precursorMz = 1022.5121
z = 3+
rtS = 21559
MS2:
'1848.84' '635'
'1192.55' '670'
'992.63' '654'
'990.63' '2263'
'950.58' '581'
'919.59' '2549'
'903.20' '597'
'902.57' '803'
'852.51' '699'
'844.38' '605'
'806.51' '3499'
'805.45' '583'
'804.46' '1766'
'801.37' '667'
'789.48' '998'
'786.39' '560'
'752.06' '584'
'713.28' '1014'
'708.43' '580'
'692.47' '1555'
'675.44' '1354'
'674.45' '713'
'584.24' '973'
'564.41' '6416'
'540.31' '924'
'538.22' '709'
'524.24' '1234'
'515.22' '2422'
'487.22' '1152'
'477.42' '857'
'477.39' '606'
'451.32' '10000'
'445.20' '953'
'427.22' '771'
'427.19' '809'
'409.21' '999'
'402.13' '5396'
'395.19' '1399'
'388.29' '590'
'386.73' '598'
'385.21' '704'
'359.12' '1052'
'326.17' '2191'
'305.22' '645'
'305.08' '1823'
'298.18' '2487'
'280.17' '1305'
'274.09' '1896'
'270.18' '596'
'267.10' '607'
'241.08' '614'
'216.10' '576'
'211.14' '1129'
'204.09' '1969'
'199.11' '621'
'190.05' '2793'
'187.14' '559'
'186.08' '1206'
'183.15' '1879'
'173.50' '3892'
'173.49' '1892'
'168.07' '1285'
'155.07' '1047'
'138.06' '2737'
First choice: (+42.01)-M(+15.99)DPLSELQDDLTLDDTSQALNQLK(+304.21)
Certainty: strong
PTMs: acetylation on the N-terminus, oxidation on M1 and a TMTpro tag on K24; Molecular formula: C123[13C]7H214N30[15N]2O50S; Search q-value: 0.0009; Organism: Mus musculus
Assigned peaks: y1 at 451.32, y2 at 564.41, b3 at 402.13, y4 at 806.51, b1 at 190.05, y5 at 919.59, int. PLS at 298.18, b4 at 515.22, y6 at 990.63, int. DPL at 326.17, int. PL-CO at 183.15, b2 at 305.08, y3 at 692.47, y3-NH3 at 675.44, int. PLS-H2O at 280.17, a4 at 487.22, int. PL at 211.14, int. QDD at 359.12, b6-H2O at 713.28, y4-NH3 at 789.48, b5-H2O at 584.24, int. DDLT at 445.20, int. PLSEL at 540.31, y5-NH3 at 902.57, int. PLSE at 427.22, y3-H2O at 674.45, cleaved tag at 305.22, b2-CH4SO at 241.08, b7 at 844.38, int. SQ at 216.10

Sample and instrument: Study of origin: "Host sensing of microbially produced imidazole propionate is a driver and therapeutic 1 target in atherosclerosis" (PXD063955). Species of origin: Mus musculus. The peptides come from proteins digested with trypsin. Tandem mass spectra were obtained on Orbitrap Fusion by means of HCD fragmentation.